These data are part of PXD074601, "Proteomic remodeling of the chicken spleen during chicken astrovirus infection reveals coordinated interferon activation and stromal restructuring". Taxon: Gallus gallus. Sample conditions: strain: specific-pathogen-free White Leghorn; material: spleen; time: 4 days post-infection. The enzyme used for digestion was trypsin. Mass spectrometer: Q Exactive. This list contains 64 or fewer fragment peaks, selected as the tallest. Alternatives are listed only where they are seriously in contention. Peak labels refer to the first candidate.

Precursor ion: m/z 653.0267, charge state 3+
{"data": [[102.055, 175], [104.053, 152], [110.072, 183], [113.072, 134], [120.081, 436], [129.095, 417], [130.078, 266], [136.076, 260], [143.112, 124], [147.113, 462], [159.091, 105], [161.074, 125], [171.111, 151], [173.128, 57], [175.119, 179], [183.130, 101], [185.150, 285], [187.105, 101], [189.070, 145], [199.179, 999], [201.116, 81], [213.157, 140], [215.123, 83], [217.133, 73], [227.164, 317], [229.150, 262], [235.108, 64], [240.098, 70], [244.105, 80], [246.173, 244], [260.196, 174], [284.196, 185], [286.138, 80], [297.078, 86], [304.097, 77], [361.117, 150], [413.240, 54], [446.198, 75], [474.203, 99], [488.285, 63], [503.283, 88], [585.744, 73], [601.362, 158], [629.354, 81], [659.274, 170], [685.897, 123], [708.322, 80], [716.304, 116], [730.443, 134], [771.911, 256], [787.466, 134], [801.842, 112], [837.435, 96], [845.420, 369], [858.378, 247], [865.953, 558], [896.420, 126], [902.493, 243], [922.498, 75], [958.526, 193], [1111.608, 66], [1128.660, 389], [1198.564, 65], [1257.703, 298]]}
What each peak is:
* 147.113 = y1
* 260.196 = y2
* 503.283 = y4
* 730.443 = y6
* 1128.660 = y10
* 1257.703 = y11
* 629.354 = y11^2+
* 685.897 = y12^2+
* 771.911 = y14^2+
* 837.435 = y15^2+
* 865.953 = y16^2+
* 922.498 = y17^2+
* 284.196 = b3
* 199.179 = a2
* 286.138 = internal-GDI
* 304.097 = internal-MGD
* 361.117 = internal-GMGD
* 413.240 = internal-IEGL
* 102.055 = imm. E
* 104.053 = imm. M
Candidate: LLGMGDIEGLIDKVNELK (firm, 99%)
Monoisotopic mass: 1956.0602 Da; Share of listed intensity explained: 40%; Bond coverage: 11 of 17; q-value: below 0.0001; Source protein: Signal recognition particle 54 kDa protein (SRP54, A0A8V0XZ11); Neutral mass: 1956.058 Da; Order not shown by the fragments: G5-D6, G9-D12, K13-V14, N15-E16